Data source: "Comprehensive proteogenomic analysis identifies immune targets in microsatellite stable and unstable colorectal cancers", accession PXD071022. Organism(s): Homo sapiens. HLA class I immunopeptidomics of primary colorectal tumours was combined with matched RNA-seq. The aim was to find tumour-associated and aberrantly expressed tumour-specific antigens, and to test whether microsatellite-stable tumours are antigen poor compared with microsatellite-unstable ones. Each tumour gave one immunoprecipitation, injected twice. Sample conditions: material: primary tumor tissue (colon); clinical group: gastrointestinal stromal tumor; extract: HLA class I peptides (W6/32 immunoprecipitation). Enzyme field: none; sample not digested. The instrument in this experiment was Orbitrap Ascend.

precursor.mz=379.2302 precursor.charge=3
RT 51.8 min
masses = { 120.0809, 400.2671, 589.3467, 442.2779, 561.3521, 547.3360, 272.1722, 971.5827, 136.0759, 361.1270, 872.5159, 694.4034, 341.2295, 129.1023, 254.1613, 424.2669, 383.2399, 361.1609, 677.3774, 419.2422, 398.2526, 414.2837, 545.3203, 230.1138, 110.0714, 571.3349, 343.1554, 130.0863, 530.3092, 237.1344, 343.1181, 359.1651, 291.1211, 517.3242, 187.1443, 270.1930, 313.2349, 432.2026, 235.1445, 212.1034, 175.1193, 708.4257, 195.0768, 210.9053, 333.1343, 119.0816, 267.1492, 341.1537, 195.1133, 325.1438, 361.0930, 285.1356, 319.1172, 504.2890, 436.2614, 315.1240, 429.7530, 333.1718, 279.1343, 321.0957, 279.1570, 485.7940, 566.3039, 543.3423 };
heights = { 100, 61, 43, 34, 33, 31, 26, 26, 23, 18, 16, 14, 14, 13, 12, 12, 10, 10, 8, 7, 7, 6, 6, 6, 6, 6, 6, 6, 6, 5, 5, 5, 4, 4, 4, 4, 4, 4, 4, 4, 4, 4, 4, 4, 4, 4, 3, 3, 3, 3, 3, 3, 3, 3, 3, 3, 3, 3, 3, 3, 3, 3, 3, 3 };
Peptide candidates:
  RLATFFPRK: 99%
Monoisotopic mass: 1134.6662 Da
Precursor error: +2.3 ppm
Backbone bonds with an ion: 5 of 8
Species: Homo sapiens
Observed mass: 1134.669 Da
Order not fixed by the main ion series: R1-L2, P7-K9
Annotation: 400.2671 is y3, 547.3360 is y4, 694.4034 is y5, 270.1930 is b2, 341.2295 is b3, 442.2779 is b4, 589.3467 is b5, 129.1023 is y1-H2O, 130.0863 is y1-NH3, 383.2399 is y3-NH3, 530.3092 is y4-NH3, 677.3774 is y5-NH3, 424.2669 is b4-H2O, 571.3349 is b5-H2O, 313.2349 is a3, 414.2837 is a4, 561.3521 is a5, 254.1613 is int(PR), 120.0809 is imm F